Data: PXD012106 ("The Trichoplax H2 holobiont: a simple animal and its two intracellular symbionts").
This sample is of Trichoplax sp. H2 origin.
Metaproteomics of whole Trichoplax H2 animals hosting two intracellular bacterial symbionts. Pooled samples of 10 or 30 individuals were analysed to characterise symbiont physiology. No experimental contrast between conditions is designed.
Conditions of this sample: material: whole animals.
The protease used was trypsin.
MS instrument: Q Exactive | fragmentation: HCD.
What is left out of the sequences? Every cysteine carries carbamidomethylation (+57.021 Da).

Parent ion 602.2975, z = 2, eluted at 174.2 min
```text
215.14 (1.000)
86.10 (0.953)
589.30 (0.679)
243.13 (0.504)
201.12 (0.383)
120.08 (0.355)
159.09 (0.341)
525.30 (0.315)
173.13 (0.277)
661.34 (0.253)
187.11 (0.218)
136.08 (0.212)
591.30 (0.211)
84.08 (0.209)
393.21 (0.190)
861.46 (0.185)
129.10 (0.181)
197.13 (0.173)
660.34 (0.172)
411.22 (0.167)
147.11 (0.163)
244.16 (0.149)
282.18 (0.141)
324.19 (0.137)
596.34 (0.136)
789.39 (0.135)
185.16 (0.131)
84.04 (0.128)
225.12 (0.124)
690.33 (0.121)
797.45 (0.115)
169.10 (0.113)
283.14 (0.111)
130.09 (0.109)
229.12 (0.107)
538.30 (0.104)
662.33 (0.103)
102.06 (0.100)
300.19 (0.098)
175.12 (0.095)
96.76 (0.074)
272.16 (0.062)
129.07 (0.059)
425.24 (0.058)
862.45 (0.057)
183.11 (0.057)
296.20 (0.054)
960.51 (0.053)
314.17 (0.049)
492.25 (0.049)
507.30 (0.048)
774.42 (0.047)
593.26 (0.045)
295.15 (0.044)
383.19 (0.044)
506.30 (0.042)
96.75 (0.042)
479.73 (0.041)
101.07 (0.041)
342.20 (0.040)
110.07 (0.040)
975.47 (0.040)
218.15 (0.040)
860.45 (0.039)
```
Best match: IDWVEEDVAK [confident]
Modifications: none; Elemental formula: C54H82N12O19; Monoisotopic mass: 1202.5819 Da; Share of listed intensity explained: 30%; Cleavages seen: 5 of 9; Order not shown by the fragments: I1-D2, E5-V8
Matched peaks: 84.04 imm E-H2O | 84.08 imm K-NH3 | 86.10 imm L/I | 102.06 imm E | 129.10 y1-H2O | 130.09 y1-NH3 | 147.11 y1 | 159.09 imm W | 201.12 a2 | 218.15 y2 | 229.12 b2 | 300.19 y3-NH3 | 479.73 y8-NH3^2 | 690.33 y6 | 789.39 y7 | 975.47 y8
Probable co-eluting peptide: EIVSLAPPTM[Oxidation]K, charge 2, m/z 601.33; its peaks: 243.13 b2 | 342.20 b3 | 492.25 y4 | 589.30 y5 | 660.34 y6 | 860.45 y8